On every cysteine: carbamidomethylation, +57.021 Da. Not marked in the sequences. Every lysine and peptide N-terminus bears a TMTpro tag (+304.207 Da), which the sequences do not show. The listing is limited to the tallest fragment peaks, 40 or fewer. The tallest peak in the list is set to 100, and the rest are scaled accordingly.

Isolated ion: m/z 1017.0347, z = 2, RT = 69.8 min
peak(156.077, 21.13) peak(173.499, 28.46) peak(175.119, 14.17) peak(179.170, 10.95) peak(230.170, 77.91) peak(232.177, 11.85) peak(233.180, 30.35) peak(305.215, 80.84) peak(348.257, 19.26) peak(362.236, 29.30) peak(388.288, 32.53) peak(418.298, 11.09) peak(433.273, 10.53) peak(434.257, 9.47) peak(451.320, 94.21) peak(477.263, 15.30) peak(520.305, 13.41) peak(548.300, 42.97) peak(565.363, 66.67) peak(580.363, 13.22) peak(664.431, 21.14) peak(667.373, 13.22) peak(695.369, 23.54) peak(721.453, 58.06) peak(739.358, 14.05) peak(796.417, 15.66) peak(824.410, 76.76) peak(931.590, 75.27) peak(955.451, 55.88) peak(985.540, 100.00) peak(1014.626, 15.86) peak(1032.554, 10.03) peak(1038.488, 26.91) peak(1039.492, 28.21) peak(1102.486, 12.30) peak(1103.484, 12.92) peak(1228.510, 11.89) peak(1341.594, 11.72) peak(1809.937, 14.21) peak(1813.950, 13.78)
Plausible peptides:
1. GGEFEMM[Oxidation]PLGVNK (prob. 98%)
Explained intensity: 61%
Bonds covered: 10 of 12
Protein match: Murinoglobulin-1 (Mug1, Q03626)
Protein positions: 710-722
Explained peaks:
peak(156.077, 21.13)[unknown] peak(173.499, 28.46)[unknown] peak(175.119, 14.17)[unknown] peak(179.170, 10.95)[unknown] peak(230.170, 77.91)[unknown] peak(232.177, 11.85)[unknown] peak(233.180, 30.35)[unknown] peak(305.215, 80.84)[tag ion] peak(348.257, 19.26)[unknown] peak(362.236, 29.30)[b(1)] peak(388.288, 32.53)[unknown] peak(418.298, 11.09)[unknown] peak(433.273, 10.53)[unknown] peak(434.257, 9.47)[unknown] peak(451.320, 94.21)[y(1)] peak(477.263, 15.30)[unknown] peak(520.305, 13.41)[a(3)] peak(548.300, 42.97)[b(3)] peak(565.363, 66.67)[y(2)] peak(580.363, 13.22)[unknown] peak(664.431, 21.14)[y(3)] peak(667.373, 13.22)[a(4)] peak(695.369, 23.54)[b(4)] peak(721.453, 58.06)[y(4)] peak(739.358, 14.05)[unknown] peak(796.417, 15.66)[a(5)] peak(824.410, 76.76)[b(5)] peak(931.590, 75.27)[y(6)] peak(955.451, 55.88)[b(6)] peak(985.540, 100.00)[unknown] peak(1014.626, 15.86)[y(7)-CH4SO] peak(1032.554, 10.03)[unknown] peak(1038.488, 26.91)[b(7)-CH4SO] peak(1039.492, 28.21)[b(7)-CH4SO 13C] peak(1102.486, 12.30)[b(7)] peak(1103.484, 12.92)[b(7) 13C] peak(1228.510, 11.89)[unknown] peak(1341.594, 11.72)[unknown] peak(1809.937, 14.21)[unknown] peak(1813.950, 13.78)[unknown]

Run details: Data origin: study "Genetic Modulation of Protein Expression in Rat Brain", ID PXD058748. Sample from Rattus norvegicus. The sample: material: whole brain. Enzymatic digestion was performed using trypsin. Mass spectrometer: Orbitrap Fusion. Fragmentation method: HCD.